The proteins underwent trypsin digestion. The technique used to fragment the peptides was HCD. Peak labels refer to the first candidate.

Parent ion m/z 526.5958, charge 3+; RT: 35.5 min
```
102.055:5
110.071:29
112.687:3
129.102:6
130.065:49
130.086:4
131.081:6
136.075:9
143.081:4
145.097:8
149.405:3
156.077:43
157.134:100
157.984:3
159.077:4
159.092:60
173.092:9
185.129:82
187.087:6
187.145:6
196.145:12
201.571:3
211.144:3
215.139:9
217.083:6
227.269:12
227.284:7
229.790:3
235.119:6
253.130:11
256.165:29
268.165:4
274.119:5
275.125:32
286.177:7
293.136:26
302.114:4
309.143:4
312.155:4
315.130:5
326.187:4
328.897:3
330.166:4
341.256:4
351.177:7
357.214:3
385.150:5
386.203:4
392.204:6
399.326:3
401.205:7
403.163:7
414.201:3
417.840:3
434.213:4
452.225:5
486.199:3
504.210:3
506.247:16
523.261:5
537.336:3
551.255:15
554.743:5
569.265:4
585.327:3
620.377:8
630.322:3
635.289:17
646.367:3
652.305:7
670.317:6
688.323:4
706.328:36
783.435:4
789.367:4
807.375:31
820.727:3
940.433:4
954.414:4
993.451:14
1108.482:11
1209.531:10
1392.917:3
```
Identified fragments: y1 156.077, y2 293.136, y3 392.204, y4 506.247, y5 635.289, y6 706.328, y7 807.375, y8 993.451, y9 1108.482, y9 2+ 554.743, y10 1209.531, b2 185.129, b3 256.165, b6 585.327, y2-H2O 275.125, y5-H2O 2+ 309.143, y6-H2O 688.323, y7-H2O 789.367, a2 157.134, int AA 143.081, int TA-CO 145.097, int TA 173.092, int IT-CO 187.145, int IT 215.139, int TD 217.083, int AIT-H2O 268.165, int DW-CO 274.119, int AIT 286.177, int DW 302.114, int ITD-H2O 312.155, int AEN 315.130, int ITD 330.166, int NVH 351.177, int AAIT 357.214, int TDW-H2O 385.150, int AITD 401.205, int TDW 403.163, int AENV 414.201, int TDWT 504.210, immonium E 102.055, immonium H 110.071, immonium W 159.092
Proposed peptide: LAAITDWTAENVHH
Posterior probability: 0.99
Modified residues: none; Chemical formula: C70H104N20O22; Calculated mass: 1576.7634 Da; Precursor error: +1.4 ppm; Explained intensity: 73%; Bonds covered: 12 of 13; Cleavage: one end was not made by the enzyme; Residues whose order the peaks leave open: L1-A2